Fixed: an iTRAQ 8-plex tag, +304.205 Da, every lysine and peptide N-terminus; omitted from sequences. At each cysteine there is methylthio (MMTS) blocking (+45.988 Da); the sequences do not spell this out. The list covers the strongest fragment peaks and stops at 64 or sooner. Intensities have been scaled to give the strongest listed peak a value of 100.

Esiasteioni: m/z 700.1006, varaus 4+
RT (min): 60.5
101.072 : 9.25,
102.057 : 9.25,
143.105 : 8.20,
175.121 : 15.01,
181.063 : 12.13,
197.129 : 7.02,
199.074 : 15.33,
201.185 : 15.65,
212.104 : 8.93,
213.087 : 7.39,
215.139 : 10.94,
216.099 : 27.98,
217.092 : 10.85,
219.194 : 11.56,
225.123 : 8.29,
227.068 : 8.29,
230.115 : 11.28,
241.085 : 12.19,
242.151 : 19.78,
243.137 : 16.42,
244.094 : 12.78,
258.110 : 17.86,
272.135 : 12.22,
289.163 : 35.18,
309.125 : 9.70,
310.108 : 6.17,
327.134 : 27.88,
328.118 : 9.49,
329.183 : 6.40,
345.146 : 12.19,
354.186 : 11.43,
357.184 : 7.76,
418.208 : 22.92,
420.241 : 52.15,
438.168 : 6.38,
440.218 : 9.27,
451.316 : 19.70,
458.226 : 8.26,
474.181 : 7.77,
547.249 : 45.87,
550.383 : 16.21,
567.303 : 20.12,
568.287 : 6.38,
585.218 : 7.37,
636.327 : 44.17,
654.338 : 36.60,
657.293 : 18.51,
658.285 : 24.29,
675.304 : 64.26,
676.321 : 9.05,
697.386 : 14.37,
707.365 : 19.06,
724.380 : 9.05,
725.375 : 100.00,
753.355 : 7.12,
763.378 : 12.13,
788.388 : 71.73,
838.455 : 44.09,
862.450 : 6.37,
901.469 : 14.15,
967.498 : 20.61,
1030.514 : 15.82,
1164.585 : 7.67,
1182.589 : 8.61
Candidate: DFSALESQLQDTQELLQEENR
Assignment confidence: high, 99%
PTMs: only the fixed ones | Molecular formula: C111[13C]7H189N32[15N]O45 | Calculated monoisotopic mass: 2796.3721 Da | Precursor error: +0.4 ppm | Share of listed intensity explained: 69% | Backbone bonds with an ion: 15 of 20 | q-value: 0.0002 | From protein: Myosin-9 (MYH9, P35579)
Peak assignments: [(175.121, "y1"), (212.104, "internal TQ-H2O"), (216.099, "internal SQ"), (230.115, "internal TQ"), (242.151, "internal QL"), (244.094, "internal QD"), (258.110, "internal QE"), (272.135, "y2-NH3"), (289.163, "y2"), (329.183, "internal SQL"), (418.208, "y3"), (420.241, "b1"), (458.226, "internal LESQ"), (474.181, "internal DTQE"), (547.249, "y4"), (567.303, "b2"), (636.327, "b3-H2O"), (654.338, "b3"), (657.293, "y5-H2O"), (658.285, "y5-NH3"), (675.304, "y5"), (707.365, "b4-H2O"), (725.375, "b4"), (788.388, "y6"), (838.455, "b5"), (901.469, "y7"), (967.498, "b6"), (1030.514, "y8"), (1164.585, "b8-H2O"), (1182.589, "b8")]

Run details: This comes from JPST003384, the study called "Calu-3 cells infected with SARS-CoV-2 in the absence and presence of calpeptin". Sample species: Homo sapiens. Sample conditions: strain: Calu-3; material: cells. Enzyme: trypsin. Spectra were acquired on TripleTOF 5600.